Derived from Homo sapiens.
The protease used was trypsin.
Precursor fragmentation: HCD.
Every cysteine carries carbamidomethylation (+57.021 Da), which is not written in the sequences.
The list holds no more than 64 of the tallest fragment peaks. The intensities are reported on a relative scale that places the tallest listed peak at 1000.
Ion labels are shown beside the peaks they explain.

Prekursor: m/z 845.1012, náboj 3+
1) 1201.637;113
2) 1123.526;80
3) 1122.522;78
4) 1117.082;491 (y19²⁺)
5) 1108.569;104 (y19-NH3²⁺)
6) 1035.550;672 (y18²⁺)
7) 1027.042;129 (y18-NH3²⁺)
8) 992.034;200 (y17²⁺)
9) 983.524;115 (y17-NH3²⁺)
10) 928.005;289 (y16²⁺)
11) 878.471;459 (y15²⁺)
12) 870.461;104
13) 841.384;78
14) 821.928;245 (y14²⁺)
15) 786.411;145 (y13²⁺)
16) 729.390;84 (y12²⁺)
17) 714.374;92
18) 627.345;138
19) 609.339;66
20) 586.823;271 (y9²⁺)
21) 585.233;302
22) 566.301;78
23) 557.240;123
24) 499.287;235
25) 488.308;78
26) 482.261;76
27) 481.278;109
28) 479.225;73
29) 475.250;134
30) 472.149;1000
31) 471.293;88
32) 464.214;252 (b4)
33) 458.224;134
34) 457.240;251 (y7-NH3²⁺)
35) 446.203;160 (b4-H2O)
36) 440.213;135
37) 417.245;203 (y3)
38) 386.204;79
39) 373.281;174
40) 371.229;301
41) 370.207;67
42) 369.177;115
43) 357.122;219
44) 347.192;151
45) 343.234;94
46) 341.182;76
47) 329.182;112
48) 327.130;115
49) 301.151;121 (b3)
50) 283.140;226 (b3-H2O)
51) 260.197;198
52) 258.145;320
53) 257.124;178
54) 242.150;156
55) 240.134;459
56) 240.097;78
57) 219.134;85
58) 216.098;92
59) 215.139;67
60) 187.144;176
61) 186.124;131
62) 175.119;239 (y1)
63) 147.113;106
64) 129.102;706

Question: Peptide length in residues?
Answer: 22 residues in total.

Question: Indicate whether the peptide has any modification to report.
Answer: Negative.

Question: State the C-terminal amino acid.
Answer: Arginine (R)

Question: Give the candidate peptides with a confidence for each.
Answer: DGKYSQVLANGLDNKLREDLER
Match probability: 90%
Next best: none close